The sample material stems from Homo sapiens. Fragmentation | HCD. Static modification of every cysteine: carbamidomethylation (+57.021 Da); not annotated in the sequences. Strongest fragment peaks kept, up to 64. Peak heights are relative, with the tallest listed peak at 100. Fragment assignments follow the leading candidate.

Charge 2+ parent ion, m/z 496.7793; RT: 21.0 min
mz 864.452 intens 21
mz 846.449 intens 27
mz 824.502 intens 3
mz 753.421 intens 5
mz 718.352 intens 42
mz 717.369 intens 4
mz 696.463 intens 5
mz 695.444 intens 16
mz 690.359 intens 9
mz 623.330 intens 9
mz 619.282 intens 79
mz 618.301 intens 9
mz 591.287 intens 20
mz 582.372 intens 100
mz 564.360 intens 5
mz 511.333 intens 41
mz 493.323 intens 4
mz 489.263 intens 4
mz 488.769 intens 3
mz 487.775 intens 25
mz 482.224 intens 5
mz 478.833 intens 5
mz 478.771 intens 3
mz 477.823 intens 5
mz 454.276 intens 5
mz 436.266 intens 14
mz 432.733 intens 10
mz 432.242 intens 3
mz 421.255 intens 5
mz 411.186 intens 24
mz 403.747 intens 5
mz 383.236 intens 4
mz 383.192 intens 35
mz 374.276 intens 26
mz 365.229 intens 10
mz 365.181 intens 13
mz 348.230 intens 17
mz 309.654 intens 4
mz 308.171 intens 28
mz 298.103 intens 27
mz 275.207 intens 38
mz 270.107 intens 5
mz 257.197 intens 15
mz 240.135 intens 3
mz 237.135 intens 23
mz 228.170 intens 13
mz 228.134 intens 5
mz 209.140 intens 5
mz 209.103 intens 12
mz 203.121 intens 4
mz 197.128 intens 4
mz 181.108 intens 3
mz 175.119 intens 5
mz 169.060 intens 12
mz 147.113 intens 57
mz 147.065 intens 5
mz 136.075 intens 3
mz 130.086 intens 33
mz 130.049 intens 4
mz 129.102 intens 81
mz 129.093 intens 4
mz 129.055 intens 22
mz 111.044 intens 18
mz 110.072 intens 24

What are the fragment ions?
147.113 = y1+ +K; 275.207 = y2+ +K; 374.276 = y3+ +V; 511.333 = y4+ +H; 582.372 = y5+ +A; 348.230 = y6++ +I; 824.502 = y7+ +E; 169.060 = b2+ +[Gln->pyro-Glu]-QG; 298.103 = b3+ +E; 411.186 = b4+ +I; 482.224 = b5+ +A; 619.282 = b6+ +H; 718.352 = b7+ +V; 846.449 = b8+ +K; 129.102 = y1-H2O+; 130.086 = y1-NH3+; 257.197 = y2-H2O+; 493.323 = y4-H2O+; 403.747 = y7-H2O++; 270.107 = a3+; 383.192 = a4+; 591.287 = a6+; 690.359 = a7+; 487.775 = prec-H2O++; 181.108 = int. AH-CO; 209.103 = int. AH; 209.140 = int. HV-CO; 228.170 = int. VK; 237.135 = int. HV; 308.171 = int. AHV; 365.229 = int. HVK; 421.255 = int. IAHV; 436.266 = int. AHVK; 110.072 = imm H

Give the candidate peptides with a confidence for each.
[Gln->pyro-Glu]-QGEIAHVKK
Confidence in the match: 0.99